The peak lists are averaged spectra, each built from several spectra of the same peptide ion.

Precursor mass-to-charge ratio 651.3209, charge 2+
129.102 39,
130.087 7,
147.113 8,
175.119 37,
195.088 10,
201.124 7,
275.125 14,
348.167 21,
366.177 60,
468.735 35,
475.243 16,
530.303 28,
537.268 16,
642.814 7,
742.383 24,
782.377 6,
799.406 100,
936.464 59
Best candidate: DLHHGPDNAAVR
Confidence: firm
Could also be: -
Mods: none; Share of listed intensity explained: 84%; Backbone bonds with an ion: 6 of 11; Stretches of unproven order: D1-L2, P6-D7, N8-V11
Interpreted peaks: 175.119 = y1 | 195.088 = internal HG | 201.124 = a2 | 275.125 = internal HH | 348.167 = b3-H2O | 366.177 = b3 | 468.735 = y9++ | 530.303 = y5 | 537.268 = y10++ | 742.383 = y7 | 782.377 = y8-NH3 | 799.406 = y8 | 936.464 = y9

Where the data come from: The origin of the sample is Escherichia coli. Precursors were fragmented using HCD.